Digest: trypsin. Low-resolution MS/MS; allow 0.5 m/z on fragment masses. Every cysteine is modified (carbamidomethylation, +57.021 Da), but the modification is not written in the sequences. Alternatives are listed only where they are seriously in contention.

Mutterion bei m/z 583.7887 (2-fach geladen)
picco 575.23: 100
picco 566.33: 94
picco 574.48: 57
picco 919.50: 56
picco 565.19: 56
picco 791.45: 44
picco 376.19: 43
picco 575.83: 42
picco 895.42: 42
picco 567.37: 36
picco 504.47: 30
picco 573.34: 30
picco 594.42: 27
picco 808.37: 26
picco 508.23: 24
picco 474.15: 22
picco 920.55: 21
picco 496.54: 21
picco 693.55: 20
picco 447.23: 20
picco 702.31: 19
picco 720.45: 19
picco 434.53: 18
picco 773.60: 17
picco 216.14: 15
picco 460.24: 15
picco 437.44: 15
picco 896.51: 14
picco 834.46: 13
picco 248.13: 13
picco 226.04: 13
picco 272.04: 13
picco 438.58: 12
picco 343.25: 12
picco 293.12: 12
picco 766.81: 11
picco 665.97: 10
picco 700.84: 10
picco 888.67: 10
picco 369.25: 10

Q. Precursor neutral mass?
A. 1165.563 Da = 2 × (m/z − 1.00728).

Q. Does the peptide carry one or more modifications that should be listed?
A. None.

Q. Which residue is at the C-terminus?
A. Aspartate, D.

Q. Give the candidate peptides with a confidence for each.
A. TGISDVFAKND
Assignment confidence: near certain, 99%
Close rivals: none

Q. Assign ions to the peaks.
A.
ion	m/z
y(2)+ +ND	248.13
y(3)+ +K	376.19
y(4)+ +A	447.23
y(5)+ +F	594.42
y(7)+ +DV	808.37
y(8)+ +S	895.42
b(3)+ +TGI	272.04
b(5)+ +SD	474.15
b(6)+ +V	573.34
b(7)+ +F	720.45
b(8)+ +A	791.45
b(9)+ +K	919.50
b(9)++	460.24
b(7)-H2O+	702.31
p-H2O++	575.23
y(8)+ isotope	896.51
b(9)+ isotope	920.55

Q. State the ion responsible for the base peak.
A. The ion p-H2O++ gives the peak at m/z 575.23; it corresponds to the whole peptide after loss of water.

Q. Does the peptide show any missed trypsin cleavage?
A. 1, after K9.